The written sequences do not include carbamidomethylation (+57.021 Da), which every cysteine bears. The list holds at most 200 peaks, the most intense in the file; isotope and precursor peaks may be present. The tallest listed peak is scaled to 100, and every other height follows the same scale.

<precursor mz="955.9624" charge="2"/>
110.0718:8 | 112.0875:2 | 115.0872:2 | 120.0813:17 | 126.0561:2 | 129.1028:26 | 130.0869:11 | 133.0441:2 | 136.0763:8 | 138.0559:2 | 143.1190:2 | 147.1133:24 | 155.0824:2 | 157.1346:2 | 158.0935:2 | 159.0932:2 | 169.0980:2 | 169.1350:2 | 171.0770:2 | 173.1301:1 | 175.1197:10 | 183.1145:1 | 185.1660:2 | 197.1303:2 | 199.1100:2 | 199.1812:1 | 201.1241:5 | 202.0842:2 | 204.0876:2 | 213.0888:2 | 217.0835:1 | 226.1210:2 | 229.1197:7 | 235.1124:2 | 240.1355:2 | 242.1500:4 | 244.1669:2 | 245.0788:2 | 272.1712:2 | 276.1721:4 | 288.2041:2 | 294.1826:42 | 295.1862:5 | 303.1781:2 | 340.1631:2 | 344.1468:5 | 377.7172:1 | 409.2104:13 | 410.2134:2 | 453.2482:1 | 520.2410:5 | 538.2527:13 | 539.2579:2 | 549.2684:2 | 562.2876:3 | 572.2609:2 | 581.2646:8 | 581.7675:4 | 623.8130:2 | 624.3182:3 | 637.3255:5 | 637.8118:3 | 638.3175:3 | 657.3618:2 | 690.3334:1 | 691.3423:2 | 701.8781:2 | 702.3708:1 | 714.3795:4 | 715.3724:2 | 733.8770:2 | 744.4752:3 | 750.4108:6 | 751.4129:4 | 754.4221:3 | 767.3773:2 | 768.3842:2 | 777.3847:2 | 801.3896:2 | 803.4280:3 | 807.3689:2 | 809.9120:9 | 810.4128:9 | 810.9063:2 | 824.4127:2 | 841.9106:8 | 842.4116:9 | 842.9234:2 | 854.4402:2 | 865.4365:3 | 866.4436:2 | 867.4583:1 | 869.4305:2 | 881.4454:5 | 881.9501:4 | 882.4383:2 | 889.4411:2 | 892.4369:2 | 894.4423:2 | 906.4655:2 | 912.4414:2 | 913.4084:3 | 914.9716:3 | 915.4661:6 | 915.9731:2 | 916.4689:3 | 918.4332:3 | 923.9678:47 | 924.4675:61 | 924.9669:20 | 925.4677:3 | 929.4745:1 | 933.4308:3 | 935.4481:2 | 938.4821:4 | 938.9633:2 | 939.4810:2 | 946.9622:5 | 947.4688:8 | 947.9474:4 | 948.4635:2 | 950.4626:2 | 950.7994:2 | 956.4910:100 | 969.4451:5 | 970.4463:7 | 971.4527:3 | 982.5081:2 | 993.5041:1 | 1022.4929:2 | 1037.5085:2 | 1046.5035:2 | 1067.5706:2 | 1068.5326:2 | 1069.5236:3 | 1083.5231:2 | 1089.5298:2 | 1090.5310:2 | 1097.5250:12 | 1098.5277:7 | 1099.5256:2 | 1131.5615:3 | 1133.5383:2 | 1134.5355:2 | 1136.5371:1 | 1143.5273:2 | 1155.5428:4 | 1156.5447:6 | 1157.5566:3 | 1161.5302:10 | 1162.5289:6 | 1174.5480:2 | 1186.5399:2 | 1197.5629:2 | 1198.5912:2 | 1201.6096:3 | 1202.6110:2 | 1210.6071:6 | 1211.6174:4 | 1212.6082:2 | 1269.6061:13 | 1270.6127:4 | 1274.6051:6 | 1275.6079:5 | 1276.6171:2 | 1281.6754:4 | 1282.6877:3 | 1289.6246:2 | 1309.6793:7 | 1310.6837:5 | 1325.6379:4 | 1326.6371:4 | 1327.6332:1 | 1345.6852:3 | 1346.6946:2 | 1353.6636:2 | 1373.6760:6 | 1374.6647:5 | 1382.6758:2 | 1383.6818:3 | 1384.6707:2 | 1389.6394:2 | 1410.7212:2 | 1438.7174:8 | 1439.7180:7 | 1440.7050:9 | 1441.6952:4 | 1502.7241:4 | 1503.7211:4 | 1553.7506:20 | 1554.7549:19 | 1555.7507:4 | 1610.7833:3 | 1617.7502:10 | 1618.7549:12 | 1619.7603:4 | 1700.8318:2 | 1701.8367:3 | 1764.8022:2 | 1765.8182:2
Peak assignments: 147.1133 is y1 | 294.1826 is y2 | 409.2104 is y3 | 538.2527 is y4 | 637.3255 is y5 | 750.4108 is y6 | 865.4365 is y7 | 993.5041 is y8 | 1197.5629 is y10 | 1353.6636 is y11 | 733.8770 is y12(2+) | 841.9106 is y14(2+) | 229.1197 is b2 | 714.3795 is b6 | 918.4332 is b8 | 1046.5035 is b9 | 1161.5302 is b10 | 581.2646 is b10(2+) | 1274.6051 is b11 | 637.8118 is b11(2+) | 1373.6760 is b12 | 1502.7241 is b13 | 1617.7502 is b14 | 1764.8022 is b15 | 129.1028 is y1-18 | 130.0869 is y1-17 | 276.1721 is y2-18 | 520.2410 is y4-18 | 701.8781 is y12-64(2+) | 809.9120 is y14-64(2+) | 854.4402 is b8-64 | 1097.5250 is b10-64 | 1143.5273 is b10-18 | 572.2609 is b10-18(2+) | 1210.6071 is b11-64 | 1309.6793 is b12-64 | 1438.7174 is b13-64 | 1553.7506 is b14-64 | 1700.8318 is b15-64 | 201.1241 is a2 | 1133.5383 is a10 | 1345.6852 is a12 | 923.9678 is precursor-64(2+) | 946.9622 is precursor-18(2+) | 947.4688 is precursor-17(2+) | 344.1468 is int VED | 112.0875 is Imm-R-17 | 120.0813 is Imm-F | 295.1862 is y2+i | 410.2134 is y3+i | 539.2579 is y4+i | 581.7675 is b10(2+)+i | 638.3175 is b11(2+)+i | 751.4129 is y6+i | 810.4128 is y14-64(2+)+i | 842.4116 is y14(2+)+i | 866.4436 is y7+i | 924.4675 is precursor-64(2+)+i | 924.9669 is precursor-64(2+)+2i | 925.4677 is precursor-64(2+)+3i | 1098.5277 is b10-64+i | 1099.5256 is b10-64+2i | 1134.5355 is a10+i | 1162.5289 is b10+i | 1211.6174 is b11-64+i | 1275.6079 is b11+i | 1276.6171 is b11+2i | 1310.6837 is b12-64+i | 1346.6946 is a12+i | 1439.7180 is b13-64+i | 1503.7211 is b13+i | 1554.7549 is b14-64+i | 1555.7507 is b14-64+2i | 1618.7549 is b14+i | 1619.7603 is b14+2i | 1701.8367 is b15-64+i | 1765.8182 is b15+i
Call: LDSELRGM[+15.9949]QDLVEDFK (prob. 0.99)
Modified residues: oxidation on M8
Molecular formula: C81H131N21O30S
Matched intensity: 59%
Organism: Homo sapiens
Precursor neutral mass: 1909.910 Da
Order taken from the database: L1-D2, S3-E4, G7-M8

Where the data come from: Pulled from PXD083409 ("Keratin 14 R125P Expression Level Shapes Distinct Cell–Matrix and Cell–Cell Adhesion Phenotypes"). The sample analysed here came from Homo sapiens. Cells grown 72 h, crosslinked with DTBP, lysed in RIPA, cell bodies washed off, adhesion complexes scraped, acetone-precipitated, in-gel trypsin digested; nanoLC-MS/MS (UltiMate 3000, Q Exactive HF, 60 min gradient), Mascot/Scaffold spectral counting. Conditions of this sample: material: integrin adhesion complexes from keratinocytes; time: 72 h culture; extract: DTBP-crosslinked integrin adhesion complex isolation, in-gel trypsin digestion. Protein cleavage by trypsin. Instrument | Q Exactive HF.